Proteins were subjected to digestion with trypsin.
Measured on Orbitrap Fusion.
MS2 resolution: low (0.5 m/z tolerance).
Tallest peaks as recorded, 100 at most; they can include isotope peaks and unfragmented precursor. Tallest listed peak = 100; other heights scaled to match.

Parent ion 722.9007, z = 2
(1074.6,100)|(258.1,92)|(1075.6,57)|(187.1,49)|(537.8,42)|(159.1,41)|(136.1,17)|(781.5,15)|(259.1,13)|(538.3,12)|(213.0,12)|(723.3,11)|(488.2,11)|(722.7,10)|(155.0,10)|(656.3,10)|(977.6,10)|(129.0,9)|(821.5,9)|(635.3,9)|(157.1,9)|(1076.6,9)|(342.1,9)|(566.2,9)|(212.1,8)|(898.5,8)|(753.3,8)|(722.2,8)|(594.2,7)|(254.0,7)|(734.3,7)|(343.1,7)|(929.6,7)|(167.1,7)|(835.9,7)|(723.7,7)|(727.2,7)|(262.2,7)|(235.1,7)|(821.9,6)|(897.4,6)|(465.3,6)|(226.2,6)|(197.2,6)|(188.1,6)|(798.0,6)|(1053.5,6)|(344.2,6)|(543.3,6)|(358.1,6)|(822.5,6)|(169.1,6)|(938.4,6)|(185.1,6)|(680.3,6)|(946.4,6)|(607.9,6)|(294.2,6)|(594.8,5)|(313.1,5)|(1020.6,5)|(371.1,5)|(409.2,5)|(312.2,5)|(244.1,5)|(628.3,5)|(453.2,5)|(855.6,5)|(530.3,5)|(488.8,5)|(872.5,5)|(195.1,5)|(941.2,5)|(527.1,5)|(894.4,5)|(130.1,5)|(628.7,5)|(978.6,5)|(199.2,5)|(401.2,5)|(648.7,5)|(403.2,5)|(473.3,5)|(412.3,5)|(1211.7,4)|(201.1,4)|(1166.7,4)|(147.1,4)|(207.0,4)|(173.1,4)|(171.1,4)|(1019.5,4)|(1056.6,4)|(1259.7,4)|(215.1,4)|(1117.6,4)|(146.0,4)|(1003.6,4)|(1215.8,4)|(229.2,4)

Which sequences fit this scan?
{"SVALPGVSVFH(cam)FK": "fairly confident"}

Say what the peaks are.
1074.6	y9
258.1	b3
1075.6	y9 13C
187.1	b2
537.8	y9 2+
159.1	a2
488.2	y3
977.6	y8
129.0	y1-H2O
821.5	y6
635.3	y4
929.6	a10
169.1	b2-H2O
294.2	y2
978.6	y8 13C
147.1	y1
1056.6	y9-H2O

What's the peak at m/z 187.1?
At m/z 187.1 the ion is b2, which denotes the first 2 residues (SV), charge 1+.